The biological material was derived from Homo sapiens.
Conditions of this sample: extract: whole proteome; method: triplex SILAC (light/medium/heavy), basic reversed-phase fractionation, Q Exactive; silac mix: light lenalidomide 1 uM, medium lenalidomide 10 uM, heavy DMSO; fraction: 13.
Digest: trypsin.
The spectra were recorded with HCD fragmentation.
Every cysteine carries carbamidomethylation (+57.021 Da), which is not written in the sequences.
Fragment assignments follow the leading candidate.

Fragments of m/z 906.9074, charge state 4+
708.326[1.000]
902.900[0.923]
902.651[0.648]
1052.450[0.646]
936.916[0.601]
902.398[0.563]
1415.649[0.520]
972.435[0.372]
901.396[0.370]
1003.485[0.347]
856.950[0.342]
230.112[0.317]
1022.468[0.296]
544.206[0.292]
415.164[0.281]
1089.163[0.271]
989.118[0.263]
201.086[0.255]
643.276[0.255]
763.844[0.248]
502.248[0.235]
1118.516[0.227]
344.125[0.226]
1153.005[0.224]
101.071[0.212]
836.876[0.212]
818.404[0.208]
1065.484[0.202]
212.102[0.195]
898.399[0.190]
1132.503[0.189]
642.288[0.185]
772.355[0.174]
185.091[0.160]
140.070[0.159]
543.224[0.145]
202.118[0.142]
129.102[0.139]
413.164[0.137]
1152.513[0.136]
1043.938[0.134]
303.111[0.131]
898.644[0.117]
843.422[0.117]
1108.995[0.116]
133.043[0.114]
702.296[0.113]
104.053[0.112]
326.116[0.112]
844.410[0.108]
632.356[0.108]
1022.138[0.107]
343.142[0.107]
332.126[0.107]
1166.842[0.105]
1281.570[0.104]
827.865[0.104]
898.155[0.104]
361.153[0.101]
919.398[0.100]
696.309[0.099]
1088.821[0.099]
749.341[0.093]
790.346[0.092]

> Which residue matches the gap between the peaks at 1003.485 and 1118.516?
Between the peaks lies a gap of 115.031, matching aspartate (D), for which the residue mass is 115.027.

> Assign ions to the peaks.
* 818.404 = y7
* 1003.485 = y9 +GQ
* 502.248 = y9^2
* 1118.516 = y10 +D
* 1415.649 = y13 +PAE
* 708.326 = y13^2
* 772.355 = y14^2 +Q
* 836.876 = y15^2 +E
* 901.396 = y16^2 +E
* 936.916 = y17^2 +A
* 972.435 = y18^2 +A
* 1052.450 = y19^2 +C
* 1108.995 = y20^2 +I
* 1152.513 = y21^2 +S
* 989.118 = y26^3
* 1022.138 = y27^3 +V
* 1088.821 = y29^3 +AE
* 1132.503 = y30^3 +M
* 230.112 = b2 +QT
* 361.153 = b3 +M
* 763.844 = y14-NH3^2
* 827.865 = y15-H2O^2
* 1043.938 = y19-NH3^2
* 212.102 = b2-H2O
* 343.142 = b3-H2O
* 344.125 = b3-NH3
* 415.164 = b4-NH3
* 543.224 = b5-H2O
* 544.206 = b5-NH3
* 642.288 = b6-H2O
* 643.276 = b6-NH3
* 790.346 = b7-NH3
* 696.309 = b12-NH3^2
* 101.071 = a1
* 202.118 = a2
* 902.398 = prec-H2O^4
* 902.651 = prec-NH3^4
* 201.086 = AE internal
* 303.111 = CAA internal
* 332.126 = MAE internal
* 413.164 = PAED internal
* 104.053 = imm M
* 133.043 = imm C(cam)
* 902.900 = prec-NH3^4 13C
* 1022.468 = y27^3 13C
* 1089.163 = y29^3 13C
* 1153.005 = y21^2 13C

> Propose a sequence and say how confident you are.
QTMAEVFEKEQSICAAEEQPAEDGQGETNKNR (confident, 99%)

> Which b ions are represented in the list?
b2 and b3.

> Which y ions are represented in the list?
y7, y9, y10, y13, y14, y15, y16, y17, y18, y19, y20, y21, y26, y27, y29 and y30.

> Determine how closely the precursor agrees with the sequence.
m/z calculated: 906.9099. Resulting error: -2.7 ppm.